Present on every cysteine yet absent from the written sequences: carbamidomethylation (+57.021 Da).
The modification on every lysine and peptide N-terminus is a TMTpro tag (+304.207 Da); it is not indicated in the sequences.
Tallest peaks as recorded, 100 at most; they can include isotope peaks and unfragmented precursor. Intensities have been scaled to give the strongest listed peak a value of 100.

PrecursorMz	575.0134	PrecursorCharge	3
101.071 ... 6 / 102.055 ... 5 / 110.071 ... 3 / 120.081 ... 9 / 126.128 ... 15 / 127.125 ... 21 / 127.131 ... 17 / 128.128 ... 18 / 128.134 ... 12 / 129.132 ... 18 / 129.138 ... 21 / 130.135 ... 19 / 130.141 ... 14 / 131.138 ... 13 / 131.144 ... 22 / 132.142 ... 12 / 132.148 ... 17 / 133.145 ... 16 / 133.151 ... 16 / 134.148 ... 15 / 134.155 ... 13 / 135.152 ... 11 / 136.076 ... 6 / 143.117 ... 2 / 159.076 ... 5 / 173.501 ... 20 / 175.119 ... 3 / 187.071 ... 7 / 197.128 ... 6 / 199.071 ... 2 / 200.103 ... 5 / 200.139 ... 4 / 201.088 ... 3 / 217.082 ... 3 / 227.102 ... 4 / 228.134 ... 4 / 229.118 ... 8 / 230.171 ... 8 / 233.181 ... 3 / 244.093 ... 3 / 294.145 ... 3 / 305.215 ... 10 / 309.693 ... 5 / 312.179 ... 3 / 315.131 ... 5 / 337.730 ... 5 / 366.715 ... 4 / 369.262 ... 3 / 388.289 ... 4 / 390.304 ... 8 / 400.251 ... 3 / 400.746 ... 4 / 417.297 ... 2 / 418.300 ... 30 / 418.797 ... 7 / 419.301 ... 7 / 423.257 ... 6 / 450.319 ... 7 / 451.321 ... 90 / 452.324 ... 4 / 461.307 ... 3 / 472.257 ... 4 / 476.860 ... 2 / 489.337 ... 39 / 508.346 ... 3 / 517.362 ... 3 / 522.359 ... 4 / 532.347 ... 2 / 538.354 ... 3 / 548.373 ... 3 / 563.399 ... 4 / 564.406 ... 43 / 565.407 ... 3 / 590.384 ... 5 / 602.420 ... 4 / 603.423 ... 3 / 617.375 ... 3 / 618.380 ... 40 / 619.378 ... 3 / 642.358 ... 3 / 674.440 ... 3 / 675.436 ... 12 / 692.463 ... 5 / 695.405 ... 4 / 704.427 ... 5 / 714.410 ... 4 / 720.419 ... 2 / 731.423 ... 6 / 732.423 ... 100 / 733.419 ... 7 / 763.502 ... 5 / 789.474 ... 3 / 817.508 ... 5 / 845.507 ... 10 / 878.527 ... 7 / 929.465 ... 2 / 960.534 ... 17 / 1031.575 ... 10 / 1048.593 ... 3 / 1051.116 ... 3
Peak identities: y1 at 451.321 | y2 at 564.406 | y3 at 692.463 | y4 at 763.502 | y5 at 878.527 | b1 at 418.300 | b2 at 489.337 | b3 at 618.380 | b4 at 732.423 | b5 at 845.507 | b6 at 960.534 | b7 at 1031.575 | y3-NH3 at 675.436 | b4-H2O at 714.410 | a1 at 390.304 | a3 at 590.384 | a4 at 704.427 | a5 at 817.508 | internal DA-CO at 159.076 | internal DA at 187.071 | internal AQ at 200.103 | internal NI-CO at 200.139 | internal AE at 201.088 | internal NI at 228.134 | internal ID at 229.118 | internal EN at 244.093 | internal AEN at 315.131 | imm. Q at 101.071 | imm. E at 102.055 | cleaved tag at 305.215 | tag reporter at 126.128 | tag reporter at 127.125 | tag reporter at 127.131 | tag reporter at 128.128 | tag reporter at 128.134 | tag reporter at 129.132 | tag reporter at 129.138 | tag reporter at 130.135 | tag reporter at 130.141 | tag reporter at 131.138 | tag reporter at 131.144 | tag reporter at 132.142 | tag reporter at 132.148 | tag reporter at 133.145 | tag reporter at 133.151 | tag reporter at 134.148 | tag reporter at 134.155 | tag reporter at 135.152 | b1+i at 419.301 | y1+i at 452.324 | y2+i at 565.407 | b3+i at 619.378 | b4+i at 733.419
Proposed sequence: LAENIDAQLK, near certain, 99%
Modifications: only the fixed ones
Formula: C64[13C]14H133N15[15N]4O23
Share of listed intensity explained: 81%
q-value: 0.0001
Protein's organism: Mus musculus
Precursor neutral mass: 1722.018 Da
Residues the ladder does not order: none

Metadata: This sample is of Mus musculus origin. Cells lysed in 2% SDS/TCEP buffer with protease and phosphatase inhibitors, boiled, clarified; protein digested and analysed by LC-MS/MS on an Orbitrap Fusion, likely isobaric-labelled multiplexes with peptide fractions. Proteins were cut into peptides with trypsin. Fragmentation by HCD; spectra measured on Orbitrap Fusion.